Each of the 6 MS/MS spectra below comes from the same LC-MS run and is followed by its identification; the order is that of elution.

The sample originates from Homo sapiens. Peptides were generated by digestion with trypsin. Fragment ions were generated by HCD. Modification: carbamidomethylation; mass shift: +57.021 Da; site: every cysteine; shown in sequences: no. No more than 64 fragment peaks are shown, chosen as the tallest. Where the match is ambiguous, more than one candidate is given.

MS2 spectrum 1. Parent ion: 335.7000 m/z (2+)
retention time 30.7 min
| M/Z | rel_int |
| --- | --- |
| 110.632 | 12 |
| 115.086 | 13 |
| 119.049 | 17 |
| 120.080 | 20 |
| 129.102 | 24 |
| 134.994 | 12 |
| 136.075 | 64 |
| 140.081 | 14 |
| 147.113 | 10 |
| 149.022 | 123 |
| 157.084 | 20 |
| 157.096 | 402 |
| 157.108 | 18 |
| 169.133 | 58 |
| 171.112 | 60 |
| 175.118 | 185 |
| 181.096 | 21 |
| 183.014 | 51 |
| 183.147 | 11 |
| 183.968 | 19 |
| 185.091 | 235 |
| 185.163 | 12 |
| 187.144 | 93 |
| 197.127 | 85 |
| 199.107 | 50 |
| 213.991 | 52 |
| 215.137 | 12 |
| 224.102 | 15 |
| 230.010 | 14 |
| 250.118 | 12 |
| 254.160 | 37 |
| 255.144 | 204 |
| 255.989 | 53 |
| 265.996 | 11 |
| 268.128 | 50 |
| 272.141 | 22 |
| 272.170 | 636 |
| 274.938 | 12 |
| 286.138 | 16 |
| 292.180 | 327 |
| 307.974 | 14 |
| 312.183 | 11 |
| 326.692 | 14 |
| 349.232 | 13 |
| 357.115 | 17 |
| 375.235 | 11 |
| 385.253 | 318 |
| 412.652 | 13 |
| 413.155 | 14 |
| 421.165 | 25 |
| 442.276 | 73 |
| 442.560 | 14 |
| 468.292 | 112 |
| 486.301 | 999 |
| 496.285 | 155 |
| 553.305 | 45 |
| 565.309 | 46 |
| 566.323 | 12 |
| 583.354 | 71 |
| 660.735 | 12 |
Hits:
  SPTIPR (fairly high, 90%)
Observed mass: 669.385 Da
Fragment matches: a2 157.096 | y1-18 157.108 | internal PT-28 171.112 | y1 175.118 | internal PT-18 181.096 | b2 185.091 | internal TI-28 187.144 | internal TI-18 197.127 | internal PT 199.107 | internal TI 215.137 | y2-18 254.160 | y2-17 255.144 | b3-18 268.128 | y2 272.170 | b3 286.138 | y5^2 292.180 | precursor-18^2 326.692 | y3 385.253 | y4-18 468.292 | y4 486.301 | y5-17 566.323 | y5 583.354

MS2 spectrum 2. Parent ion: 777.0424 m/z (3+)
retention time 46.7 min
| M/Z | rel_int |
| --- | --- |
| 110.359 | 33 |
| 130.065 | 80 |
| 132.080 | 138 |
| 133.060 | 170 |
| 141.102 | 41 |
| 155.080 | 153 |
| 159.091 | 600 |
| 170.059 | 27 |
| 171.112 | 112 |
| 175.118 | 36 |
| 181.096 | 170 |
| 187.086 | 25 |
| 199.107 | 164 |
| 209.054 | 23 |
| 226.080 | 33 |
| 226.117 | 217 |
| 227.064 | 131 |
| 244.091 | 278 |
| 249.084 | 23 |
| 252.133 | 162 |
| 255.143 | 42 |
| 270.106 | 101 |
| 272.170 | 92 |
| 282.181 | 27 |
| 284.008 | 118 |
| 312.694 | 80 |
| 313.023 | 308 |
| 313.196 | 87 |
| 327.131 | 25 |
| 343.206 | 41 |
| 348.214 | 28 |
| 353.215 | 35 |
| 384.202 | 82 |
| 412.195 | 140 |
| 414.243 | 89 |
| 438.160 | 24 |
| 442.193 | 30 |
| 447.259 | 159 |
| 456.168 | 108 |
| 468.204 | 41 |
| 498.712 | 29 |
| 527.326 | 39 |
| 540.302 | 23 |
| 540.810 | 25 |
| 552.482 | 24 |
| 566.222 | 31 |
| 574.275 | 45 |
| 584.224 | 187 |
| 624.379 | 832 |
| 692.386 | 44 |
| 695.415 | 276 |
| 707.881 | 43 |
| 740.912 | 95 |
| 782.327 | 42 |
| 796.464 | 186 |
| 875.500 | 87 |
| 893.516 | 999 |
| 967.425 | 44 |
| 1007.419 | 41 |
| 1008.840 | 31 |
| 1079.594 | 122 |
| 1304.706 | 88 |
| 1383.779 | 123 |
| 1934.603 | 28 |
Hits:
  DQPTPGDGEQPGAWPTAPLAAPR (high, 99%)
From protein: Serine/threonine-protein phosphatase 2A regulatory subunit B'' subunit beta (PPP2R3B, Q9Y5P8)
Position in protein: 45-67
Observed mass: 2328.105 Da
Fragment matches: internal PG 155.080 | imm W 159.091 | internal PT-28 171.112 | y1 175.118 | internal PT-18 181.096 | internal PT 199.107 | b2-18 226.080 | internal QP 226.117 | b2-17 227.064 | b2 244.091 | y2-17 255.143 | internal PGD 270.106 | y2 272.170 | internal APL 282.181 | y6^2 312.694 | internal PGDG 327.131 | y3 343.206 | y7^2 348.214 | internal APLA 353.215 | internal PGAW 412.195 | y4 414.243 | b4 442.193 | y9^2 447.259 | internal PGDGE 456.168 | internal PTPGD 468.204 | y5 527.326 | y10^2 540.302 | internal PGDGEQ 584.224 | y6 624.379 | y7 695.415 | y14-18^2 707.881 | y8 796.464 | y9-18 875.500 | y9 893.516 | y10 1079.594 | y13 1304.706

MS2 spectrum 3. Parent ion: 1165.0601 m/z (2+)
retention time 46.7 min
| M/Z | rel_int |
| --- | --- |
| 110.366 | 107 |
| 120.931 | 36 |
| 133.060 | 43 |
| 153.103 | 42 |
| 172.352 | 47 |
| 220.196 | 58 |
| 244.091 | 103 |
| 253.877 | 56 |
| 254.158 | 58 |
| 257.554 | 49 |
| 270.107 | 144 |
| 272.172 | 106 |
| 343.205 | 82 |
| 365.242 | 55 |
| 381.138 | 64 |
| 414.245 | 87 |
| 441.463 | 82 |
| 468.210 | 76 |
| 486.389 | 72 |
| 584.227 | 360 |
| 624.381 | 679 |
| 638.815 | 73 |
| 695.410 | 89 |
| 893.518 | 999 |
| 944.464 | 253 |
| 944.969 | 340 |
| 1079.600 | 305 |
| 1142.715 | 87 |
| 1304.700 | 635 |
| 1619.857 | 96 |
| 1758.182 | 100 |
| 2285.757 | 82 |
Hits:
  DQPTPGDGEQPGAWPTAPLAAPR (fairly high, 90%)
From protein: Serine/threonine-protein phosphatase 2A regulatory subunit B'' subunit beta (PPP2R3B, Q9Y5P8)
Position in protein: 45-67
Observed mass: 2328.106 Da
Fragment matches: b2 244.091 | y2-18 254.158 | internal PGD 270.107 | y2 272.172 | y3 343.205 | y4 414.245 | internal PTPGD 468.210 | internal PGDGEQ 584.227 | y6 624.381 | y7 695.410 | y9 893.518 | y19^2 944.464 | y19^2 isotope 944.969 | y10 1079.600 | y13 1304.700

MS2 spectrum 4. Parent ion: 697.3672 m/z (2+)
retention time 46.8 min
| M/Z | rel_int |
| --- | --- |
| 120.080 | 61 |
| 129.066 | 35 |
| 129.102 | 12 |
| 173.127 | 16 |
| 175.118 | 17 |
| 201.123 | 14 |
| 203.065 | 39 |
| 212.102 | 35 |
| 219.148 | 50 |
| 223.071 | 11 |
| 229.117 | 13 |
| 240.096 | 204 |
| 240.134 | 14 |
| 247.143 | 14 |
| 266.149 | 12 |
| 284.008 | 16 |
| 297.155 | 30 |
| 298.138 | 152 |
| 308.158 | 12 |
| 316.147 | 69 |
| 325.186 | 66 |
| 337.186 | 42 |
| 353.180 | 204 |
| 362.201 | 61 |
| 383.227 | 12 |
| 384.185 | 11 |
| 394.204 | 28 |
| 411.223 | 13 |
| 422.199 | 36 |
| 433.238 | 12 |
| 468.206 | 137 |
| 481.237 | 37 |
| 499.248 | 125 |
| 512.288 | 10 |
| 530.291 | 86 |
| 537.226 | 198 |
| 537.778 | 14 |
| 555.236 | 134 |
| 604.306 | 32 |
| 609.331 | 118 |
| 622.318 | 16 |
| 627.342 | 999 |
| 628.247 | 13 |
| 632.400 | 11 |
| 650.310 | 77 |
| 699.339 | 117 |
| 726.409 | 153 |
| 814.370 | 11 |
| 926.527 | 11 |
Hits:
  [-17.0265]-QQLDSLVPPAAGSK (high, 99%)
From protein: TBCC domain-containing protein 1 (TBCCD1, Q9NVR7)
Position in protein: 540-553
Observed mass: 1392.720 Da
Fragment matches: internal AG 129.066 | y1-18 129.102 | internal SL-28 173.127 | internal SL 201.123 | internal DS 203.065 | a2 212.102 | b2-17 223.071 | internal LD 229.117 | b2 240.096 | internal PAA 240.134 | internal PPA 266.149 | internal PAAG 297.155 | internal LDS-18 298.138 | internal LDS 316.147 | a3 325.186 | internal PPAA 337.186 | b3 353.180 | y4 362.201 | internal PAAGS 384.185 | internal PPAAG 394.204 | y5 433.238 | b4 468.206 | internal PPAAGS 481.237 | y6 530.291 | b5-18 537.226 | b5 555.236 | y7-18 609.331 | y7 627.342 | b6-18 650.310 | y8 726.409 | y10 926.527

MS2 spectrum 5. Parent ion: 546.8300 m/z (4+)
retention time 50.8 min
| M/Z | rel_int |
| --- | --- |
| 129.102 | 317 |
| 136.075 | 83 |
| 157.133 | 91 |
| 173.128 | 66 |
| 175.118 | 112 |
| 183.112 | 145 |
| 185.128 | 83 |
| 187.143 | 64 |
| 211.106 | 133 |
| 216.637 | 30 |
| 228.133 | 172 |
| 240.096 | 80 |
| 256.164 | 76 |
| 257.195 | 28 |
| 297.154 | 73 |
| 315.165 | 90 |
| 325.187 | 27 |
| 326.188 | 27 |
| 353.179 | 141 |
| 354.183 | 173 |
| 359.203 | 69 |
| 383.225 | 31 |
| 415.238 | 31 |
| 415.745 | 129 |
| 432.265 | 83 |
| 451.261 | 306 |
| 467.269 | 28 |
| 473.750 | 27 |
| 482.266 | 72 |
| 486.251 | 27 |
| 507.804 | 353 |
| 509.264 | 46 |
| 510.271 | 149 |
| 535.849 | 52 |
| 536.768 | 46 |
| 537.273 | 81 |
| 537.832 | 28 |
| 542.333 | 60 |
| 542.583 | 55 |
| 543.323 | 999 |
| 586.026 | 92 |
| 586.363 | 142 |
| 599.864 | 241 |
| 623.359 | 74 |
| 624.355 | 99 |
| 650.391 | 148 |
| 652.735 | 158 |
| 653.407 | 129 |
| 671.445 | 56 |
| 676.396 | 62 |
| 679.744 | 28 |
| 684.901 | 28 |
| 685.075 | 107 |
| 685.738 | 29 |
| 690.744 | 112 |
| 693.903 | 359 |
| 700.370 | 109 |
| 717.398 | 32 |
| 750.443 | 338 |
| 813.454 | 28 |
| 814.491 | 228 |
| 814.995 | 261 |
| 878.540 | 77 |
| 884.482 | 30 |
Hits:
  LNSIKKLSTIALALGVERTR picked at isotope +1 (fairly high, 90%)
Observed mass: 2183.291 Da (M+1 peak)
Fragment matches: internal IA-28 157.133 | y1 175.118 | internal IA 185.128 | b2-17 211.106 | y3^2 216.637 | b2 228.133 | internal ALA 256.164 | internal KK 257.195 | b3-18 297.154 | b3 315.165 | y6^2 359.203 | y3-17 415.238 | y7^2 415.745 | y3 432.265 | y8^2 451.261 | y9^2 507.804 | y10^2 543.323 | y16^3 586.026 | y16^3 isotope 586.363 | y11^2 599.864 | y12^2 650.391 | y18^3 652.735 | y13-18^2 684.901 | y19^3 690.744 | y13^2 693.903 | y6-17 700.370 | y6 717.398 | y14^2 750.443 | y7-17 813.454 | y15^2 814.491 | y15^2 isotope 814.995 | y16^2 878.540 | y8-17 884.482

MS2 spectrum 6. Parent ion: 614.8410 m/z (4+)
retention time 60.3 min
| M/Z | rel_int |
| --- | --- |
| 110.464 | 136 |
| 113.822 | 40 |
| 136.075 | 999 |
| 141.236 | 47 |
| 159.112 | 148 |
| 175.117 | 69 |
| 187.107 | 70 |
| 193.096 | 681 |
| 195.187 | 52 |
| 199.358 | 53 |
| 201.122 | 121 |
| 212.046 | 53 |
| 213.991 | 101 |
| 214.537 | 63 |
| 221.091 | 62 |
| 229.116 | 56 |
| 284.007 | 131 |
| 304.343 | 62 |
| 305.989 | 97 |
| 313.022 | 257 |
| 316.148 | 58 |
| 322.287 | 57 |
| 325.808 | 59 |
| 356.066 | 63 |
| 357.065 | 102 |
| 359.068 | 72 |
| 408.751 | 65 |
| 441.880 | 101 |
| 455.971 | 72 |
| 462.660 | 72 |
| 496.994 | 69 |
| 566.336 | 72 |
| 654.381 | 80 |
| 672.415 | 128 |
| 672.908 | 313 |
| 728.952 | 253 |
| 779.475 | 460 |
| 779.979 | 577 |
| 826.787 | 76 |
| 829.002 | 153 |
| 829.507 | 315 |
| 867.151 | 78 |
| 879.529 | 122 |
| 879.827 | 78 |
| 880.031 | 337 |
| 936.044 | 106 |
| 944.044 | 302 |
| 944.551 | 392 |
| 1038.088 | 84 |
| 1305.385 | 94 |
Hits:
  GYYSVETVTLLVALKVRYPER (fairly high, 90%)
From protein: Serine/threonine-protein phosphatase 2A catalytic subunit beta isoform (PPP2CB, P62714)
Position in protein: 90-110
Observed mass: 2455.335 Da
Fragment matches: imm Y 136.075 | internal SV-28 159.112 | y1 175.117 | internal SV 187.107 | a2 193.096 | internal TV 201.122 | b2 221.091 | internal VE 229.116 | internal SVE 316.148 | y9^2 566.336 | y11^2 672.415 | y12^2 728.952 | y13^2 779.475 | y13^2 isotope 779.979 | y14^2 829.002 | y15^2 879.529 | y16^2 944.044 | y16^2 isotope 944.551